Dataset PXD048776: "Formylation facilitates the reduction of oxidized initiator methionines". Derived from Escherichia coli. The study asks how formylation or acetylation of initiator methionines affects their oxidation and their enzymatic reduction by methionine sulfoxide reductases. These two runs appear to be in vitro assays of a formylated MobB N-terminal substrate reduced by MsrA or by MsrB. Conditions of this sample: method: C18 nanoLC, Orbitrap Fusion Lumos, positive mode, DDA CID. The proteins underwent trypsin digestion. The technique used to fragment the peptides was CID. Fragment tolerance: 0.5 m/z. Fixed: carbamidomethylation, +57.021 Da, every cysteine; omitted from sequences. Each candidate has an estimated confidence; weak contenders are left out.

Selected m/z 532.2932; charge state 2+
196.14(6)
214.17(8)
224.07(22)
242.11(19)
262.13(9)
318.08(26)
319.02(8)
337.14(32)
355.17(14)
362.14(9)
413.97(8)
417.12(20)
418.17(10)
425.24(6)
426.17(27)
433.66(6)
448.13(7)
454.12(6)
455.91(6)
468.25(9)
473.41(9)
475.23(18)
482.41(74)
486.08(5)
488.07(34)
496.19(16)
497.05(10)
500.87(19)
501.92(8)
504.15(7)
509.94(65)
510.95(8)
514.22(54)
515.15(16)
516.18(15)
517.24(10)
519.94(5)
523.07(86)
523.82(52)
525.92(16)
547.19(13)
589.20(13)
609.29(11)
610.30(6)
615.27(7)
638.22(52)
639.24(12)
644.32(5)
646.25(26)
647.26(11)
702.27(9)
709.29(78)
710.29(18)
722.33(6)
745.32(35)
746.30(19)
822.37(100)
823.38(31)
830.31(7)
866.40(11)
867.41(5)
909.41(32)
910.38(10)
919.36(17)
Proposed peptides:
- VW[+31.9898]VVEGSKK	probable
Elemental formula: C48H78N12O15 | Calculated mass: 1062.5710 Da | Backbone bonds with an ion: 3 of 8 | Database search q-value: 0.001 | Protein match: Large ribosomal subunit protein bL19 (rplS, P0A7K8) | Protein's organism: Escherichia coli | Order taken from the database: V1-W2, V4-G6, S7-K9
Peak identities:
196.14(6) "unassigned"
214.17(8) "unassigned"
224.07(22) "unassigned"
242.11(19) "unassigned"
262.13(9) "unassigned"
318.08(26) "b2"
319.02(8) "unassigned"
337.14(32) "unassigned"
355.17(14) "unassigned"
362.14(9) "y3"
413.97(8) "unassigned"
417.12(20) "b3"
418.17(10) "unassigned"
425.24(6) "unassigned"
426.17(27) "unassigned"
433.66(6) "unassigned"
448.13(7) "unassigned"
454.12(6) "unassigned"
455.91(6) "unassigned"
468.25(9) "unassigned"
473.41(9) "unassigned"
475.23(18) "unassigned"
482.41(74) "unassigned"
486.08(5) "unassigned"
488.07(34) "unassigned"
496.19(16) "unassigned"
497.05(10) "unassigned"
500.87(19) "unassigned"
501.92(8) "unassigned"
504.15(7) "unassigned"
509.94(65) "unassigned"
510.95(8) "unassigned"
514.22(54) "unassigned"
515.15(16) "unassigned"
516.18(15) "unassigned"
517.24(10) "unassigned"
519.94(5) "unassigned"
523.07(86) "precursor-H2O 2+"
523.82(52) "unassigned"
525.92(16) "unassigned"
547.19(13) "unassigned"
589.20(13) "unassigned"
609.29(11) "unassigned"
610.30(6) "unassigned"
615.27(7) "unassigned"
638.22(52) "unassigned"
639.24(12) "unassigned"
644.32(5) "unassigned"
646.25(26) "unassigned"
647.26(11) "unassigned"
702.27(9) "b6"
709.29(78) "unassigned"
710.29(18) "unassigned"
722.33(6) "unassigned"
745.32(35) "unassigned"
746.30(19) "unassigned"
822.37(100) "unassigned"
823.38(31) "unassigned"
830.31(7) "unassigned"
866.40(11) "unassigned"
867.41(5) "unassigned"
909.41(32) "unassigned"
910.38(10) "unassigned"
919.36(17) "unassigned"